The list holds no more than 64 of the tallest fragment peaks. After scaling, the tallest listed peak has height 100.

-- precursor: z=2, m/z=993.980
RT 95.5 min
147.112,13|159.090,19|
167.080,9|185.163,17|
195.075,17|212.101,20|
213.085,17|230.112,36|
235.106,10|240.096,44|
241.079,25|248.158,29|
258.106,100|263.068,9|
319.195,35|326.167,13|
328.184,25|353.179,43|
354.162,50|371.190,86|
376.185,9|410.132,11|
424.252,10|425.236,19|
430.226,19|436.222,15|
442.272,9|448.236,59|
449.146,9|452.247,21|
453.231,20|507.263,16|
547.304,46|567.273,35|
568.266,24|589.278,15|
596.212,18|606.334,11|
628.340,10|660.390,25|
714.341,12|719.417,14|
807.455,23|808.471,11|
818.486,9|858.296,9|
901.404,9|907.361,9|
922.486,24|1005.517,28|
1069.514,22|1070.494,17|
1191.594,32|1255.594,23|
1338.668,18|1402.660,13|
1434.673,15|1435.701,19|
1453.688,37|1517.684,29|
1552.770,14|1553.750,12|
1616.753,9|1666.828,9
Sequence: QELVDFWM[Oxidation]DFLVEATK
Match probability: 99%
Alternatives: none
Mods: oxidation on M8 | Formula: C92H135N19O28S | Backbone bonds with an ion: 14 of 15 | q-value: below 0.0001 | Protein's organism: Canis lupus | Observed mass: 1985.945 Da
Annotated peaks:
147.112 → y(1)
159.090 → immonium W
230.112 → a(2)
240.096 → b(2)-H2O
241.079 → b(2)-NH3
248.158 → y(2)
258.106 → b(2)
263.068 → int(M[Oxidation]D)
319.195 → y(3)
328.184 → int(LVD)
353.179 → b(3)-H2O
354.162 → b(3)-NH3
371.190 → b(3)
376.185 → int(DFL)
410.132 → int(M[Oxidation]DF)
430.226 → y(4)-H2O
448.236 → y(4)
449.146 → int(WM[Oxidation]D)
452.247 → b(4)-H2O
453.231 → b(4)-NH3
547.304 → y(5)
567.273 → b(5)-H2O
596.212 → int(DFWM[Oxidation])
660.390 → y(6)
714.341 → b(6)-H2O
807.455 → y(7)
901.404 → b(7)-NH3
922.486 → y(8)
1005.517 → y(9)-CH4SO
1069.514 → y(9)
1191.594 → y(10)-CH4SO
1255.594 → y(10)
1338.668 → y(11)-CH4SO
1402.660 → y(11)
1453.688 → y(12)-CH4SO
1517.684 → y(12)
1616.753 → y(13)

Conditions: In terms of species, the sample is from Canis lupus familiaris. Conditions of this sample: strain: MDCK; material: cells; genotype: FLAG-tagged ASK1 stable expression with tetracycline-inducible Scrib shRNA; extract: biotin switch, anti-FLAG immunoprecipitation of ASK1, trypsin digest. Enzyme: trypsin. Instrument of acquisition: Q Exactive.